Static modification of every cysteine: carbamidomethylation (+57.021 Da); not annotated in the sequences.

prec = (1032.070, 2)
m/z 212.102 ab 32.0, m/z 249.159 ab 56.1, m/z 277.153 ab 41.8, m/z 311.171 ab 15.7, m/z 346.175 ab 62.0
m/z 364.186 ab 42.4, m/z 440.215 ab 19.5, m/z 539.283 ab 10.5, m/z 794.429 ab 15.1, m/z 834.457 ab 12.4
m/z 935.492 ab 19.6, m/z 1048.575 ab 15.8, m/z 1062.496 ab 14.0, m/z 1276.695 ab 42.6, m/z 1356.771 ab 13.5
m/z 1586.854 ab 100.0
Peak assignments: 834.457 (y8); 935.492 (y9 +T); 1048.575 (y10 +I); 1276.695 (y12 +EV); 1586.854 (y15 +PNV); 277.153 (b2 +LY); 364.186 (b3 +S); 346.175 (b3-H2O); 249.159 (a2); 212.102 (int. PN); 311.171 (int. PNV); 440.215 (int. PNVE); 539.283 (int. PNVEV)
Candidates: {"LYSLPNVEVITSALTSEVK": "90%"}
Backbone bonds with an ion: 7 of 18 | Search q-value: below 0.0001 | Source protein: Alkyl hydroperoxide reductase subunit F (ahpF, Q9I6Z2) | Protein positions: 399-417 | Organism: Pseudomonas aeruginosa | Measured neutral mass: 2062.125 Da | Order not shown by the fragments: L1-Y2, P5-V7, E8-V9, S12-K19

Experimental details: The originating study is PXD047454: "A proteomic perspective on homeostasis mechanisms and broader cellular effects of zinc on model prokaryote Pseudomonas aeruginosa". The biological source of the sample is Pseudomonas aeruginosa PAO1. Experimental condition: material: cells; medium: M9 minimal medium; time: 16 h (mid-log phase). Proteins were cut into peptides with trypsin. For these measurements the instrument was Q Exactive.